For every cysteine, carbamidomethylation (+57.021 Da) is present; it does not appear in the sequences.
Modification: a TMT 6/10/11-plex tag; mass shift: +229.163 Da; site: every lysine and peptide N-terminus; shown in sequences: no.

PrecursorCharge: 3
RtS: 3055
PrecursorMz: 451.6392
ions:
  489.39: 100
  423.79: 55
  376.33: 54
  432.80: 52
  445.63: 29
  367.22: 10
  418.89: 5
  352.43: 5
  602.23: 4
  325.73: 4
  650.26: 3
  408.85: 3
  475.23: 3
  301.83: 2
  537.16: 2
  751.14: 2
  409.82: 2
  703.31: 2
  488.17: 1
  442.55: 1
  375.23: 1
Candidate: HAVLTLLK
Confidence: secure
Close rivals: nothing close
Modifications: only the fixed ones
Cleavages seen: 4 of 7
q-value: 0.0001
Protein match: Tuberin (Tsc2, Q61037)
Location: 99-106
Residues whose order the peaks leave open: H1-V3, L7-K8
Annotation: 301.83 is y3^2 | 325.73 is b4^2 | 352.43 is y4^2 | 367.22 is b1 or b5-H2O^2 | 376.33 is b5^2 or y1 | 408.85 is y5^2 | 423.79 is b6-H2O^2 | 432.80 is b6^2 | 445.63 is p-H2O^3 | 489.39 is b7^2 or y2 | 602.23 is y3 | 650.26 is b4 | 703.31 is y4

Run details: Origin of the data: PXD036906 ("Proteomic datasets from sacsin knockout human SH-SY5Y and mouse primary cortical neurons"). The material is from Mus musculus. Cleavage enzyme: trypsin. Fragmentation was done with CID. Fragment m/z values are accurate only to about 0.5.